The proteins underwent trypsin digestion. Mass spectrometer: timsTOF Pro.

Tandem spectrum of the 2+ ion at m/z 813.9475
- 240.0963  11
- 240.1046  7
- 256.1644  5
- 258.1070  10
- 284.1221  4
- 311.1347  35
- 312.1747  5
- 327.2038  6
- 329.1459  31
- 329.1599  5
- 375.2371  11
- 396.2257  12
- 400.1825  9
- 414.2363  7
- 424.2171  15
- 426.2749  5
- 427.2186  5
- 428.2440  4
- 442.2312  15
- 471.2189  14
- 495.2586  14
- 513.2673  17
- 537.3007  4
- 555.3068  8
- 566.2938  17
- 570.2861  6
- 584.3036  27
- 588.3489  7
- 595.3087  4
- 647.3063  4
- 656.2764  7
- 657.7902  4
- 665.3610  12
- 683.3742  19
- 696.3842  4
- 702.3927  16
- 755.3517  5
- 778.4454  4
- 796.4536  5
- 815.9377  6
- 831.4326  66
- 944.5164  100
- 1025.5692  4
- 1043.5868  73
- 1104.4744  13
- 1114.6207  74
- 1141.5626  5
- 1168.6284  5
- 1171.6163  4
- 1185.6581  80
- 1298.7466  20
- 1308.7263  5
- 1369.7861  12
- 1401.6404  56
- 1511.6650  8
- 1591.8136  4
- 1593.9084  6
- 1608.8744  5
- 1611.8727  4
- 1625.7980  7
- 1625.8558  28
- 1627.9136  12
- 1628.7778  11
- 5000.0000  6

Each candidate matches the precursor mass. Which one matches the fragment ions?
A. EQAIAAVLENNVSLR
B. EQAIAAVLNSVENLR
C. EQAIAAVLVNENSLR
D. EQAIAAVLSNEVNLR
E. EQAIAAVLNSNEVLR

A, that is, EQAIAAVLENNVSLR.

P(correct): 0.99
Peak identities: 375.2371 [y3], 588.3489 [y5], 702.3927 [y6], 831.4326 [y7], 944.5164 [y8], 1043.5868 [y9], 1114.6207 [y10], 1185.6581 [y11], 1298.7466 [y12], 1369.7861 [y13], 258.1070 [b2], 329.1459 [b3], 442.2312 [b4], 513.2673 [b5], 584.3036 [b6], 683.3742 [b7], 796.4536 [b8], 1025.5692 [y9-H2O], 1168.6284 [y11-NH3], 240.0963 [b2-H2O], 311.1347 [b3-H2O], 424.2171 [b4-H2O], 495.2586 [b5-H2O], 566.2938 [b6-H2O], 665.3610 [b7-H2O], 778.4454 [b8-H2O], 414.2363 [a4], 256.1644 [AIA internal], 327.2038 [AIAA internal], 471.2189 [LENN internal]